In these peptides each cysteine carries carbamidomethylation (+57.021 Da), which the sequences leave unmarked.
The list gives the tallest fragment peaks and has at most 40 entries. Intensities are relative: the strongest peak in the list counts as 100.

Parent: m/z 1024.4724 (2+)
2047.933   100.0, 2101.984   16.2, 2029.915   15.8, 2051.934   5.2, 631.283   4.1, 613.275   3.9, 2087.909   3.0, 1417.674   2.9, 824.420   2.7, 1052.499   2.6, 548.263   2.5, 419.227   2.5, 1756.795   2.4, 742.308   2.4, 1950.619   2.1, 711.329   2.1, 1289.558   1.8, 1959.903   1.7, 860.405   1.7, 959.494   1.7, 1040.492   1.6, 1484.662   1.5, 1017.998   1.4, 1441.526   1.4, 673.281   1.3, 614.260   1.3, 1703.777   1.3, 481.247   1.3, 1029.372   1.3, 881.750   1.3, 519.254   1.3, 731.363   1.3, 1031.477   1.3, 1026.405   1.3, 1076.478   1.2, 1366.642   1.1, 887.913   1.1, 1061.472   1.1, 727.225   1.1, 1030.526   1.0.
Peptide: SWGSNVQTNSYLYEGTNK
Estimated confidence: high, 90%
Elemental formula: C89H130N24O32; Monoisotopic mass: 2046.9283 Da; Mass error: +1.0 ppm; Explained intensity: 64%; Backbone bonds with an ion: 8 of 17; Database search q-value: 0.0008; Protein: TonB-linked outer membrane protein, SusC/RagA family (SAMN05444388_1266, A0A1M5W982); Organism: Flavobacterium johnsoniae; Neutral mass: 2046.930 Da; Termini: one end was not made by the enzyme
Matched peaks:
419.227,y4
548.263,y5
711.329,y6
824.420,y7
1417.674,y12
887.913,y16²⁺
631.283,b6
860.405,b8
1061.472,b10
1756.795,y16-H2O
613.275,b6-H2O
614.260,b6-NH3
742.308,b7-NH3
2047.933,prec

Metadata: The sample was prepared from Flavobacterium johnsoniae. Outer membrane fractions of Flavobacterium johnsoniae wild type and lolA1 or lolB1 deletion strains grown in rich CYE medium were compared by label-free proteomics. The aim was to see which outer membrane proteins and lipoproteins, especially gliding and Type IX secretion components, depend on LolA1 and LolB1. The peptides come from proteins digested with trypsin. Measurements were performed with timsTOF Pro as the instrument.